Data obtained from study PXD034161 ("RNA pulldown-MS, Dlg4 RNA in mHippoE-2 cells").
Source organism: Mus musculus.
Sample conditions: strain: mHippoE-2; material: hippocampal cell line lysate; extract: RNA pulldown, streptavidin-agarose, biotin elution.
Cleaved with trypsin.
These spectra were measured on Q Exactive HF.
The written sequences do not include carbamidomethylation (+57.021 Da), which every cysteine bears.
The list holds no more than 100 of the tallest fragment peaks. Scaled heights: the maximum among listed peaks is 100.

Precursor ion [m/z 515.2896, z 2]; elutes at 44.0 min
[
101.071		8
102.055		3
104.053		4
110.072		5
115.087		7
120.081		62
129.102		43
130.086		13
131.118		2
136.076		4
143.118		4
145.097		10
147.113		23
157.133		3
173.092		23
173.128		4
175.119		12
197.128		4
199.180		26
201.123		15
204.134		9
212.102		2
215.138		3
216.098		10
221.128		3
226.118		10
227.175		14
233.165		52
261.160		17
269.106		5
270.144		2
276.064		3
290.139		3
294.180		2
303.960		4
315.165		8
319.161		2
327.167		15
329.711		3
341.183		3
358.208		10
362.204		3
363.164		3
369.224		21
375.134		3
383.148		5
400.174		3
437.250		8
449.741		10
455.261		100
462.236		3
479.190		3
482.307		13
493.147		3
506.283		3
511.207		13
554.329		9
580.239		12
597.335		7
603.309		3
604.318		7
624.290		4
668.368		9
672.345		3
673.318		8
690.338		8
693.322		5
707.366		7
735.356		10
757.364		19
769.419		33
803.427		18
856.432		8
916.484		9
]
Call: IFTNVPPNK
Estimated probability: 0.99
Could also be: none
Modified residues: none | Monoisotopic mass: 1028.5655 Da | Mass error: -0.8 ppm | Backbone bonds with an ion: 8 of 8 | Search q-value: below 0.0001 | Protein match: rRNA N(6)-adenosine-methyltransferase ZCCHC4 (Zcchc4, Q8BKW4) | Taxon: Mus musculus | Order taken from the database: none
Fragment matches: 147.113 -> y1, 358.208 -> y3, 455.261 -> y4, 554.329 -> y5, 668.368 -> y6, 916.484 -> y8, 261.160 -> b2, 362.204 -> b3, 769.419 -> b7, 129.102 -> y1-H2O, 130.086 -> y1-NH3, 341.183 -> y3-NH3, 437.250 -> y4-H2O, 449.741 -> y8-H2O²⁺, 233.165 -> a2, 506.283 -> precursor-H2O²⁺, 197.128 -> int VP, 212.102 -> int PN, 216.098 -> int TN, 294.180 -> int VPP, 315.165 -> int TNV, 363.164 -> int FTN, 462.236 -> int FTNV, 120.081 -> Imm-F
Likely interfering peptide: MHNQIPQITCDGK (3+, m/z 514.58): 204.134 -> y2, 269.106 -> b2, 319.161 -> y3, 383.148 -> b3, 479.190 -> y4, 511.207 -> b4, 580.239 -> y5, 624.290 -> b5, 693.322 -> y6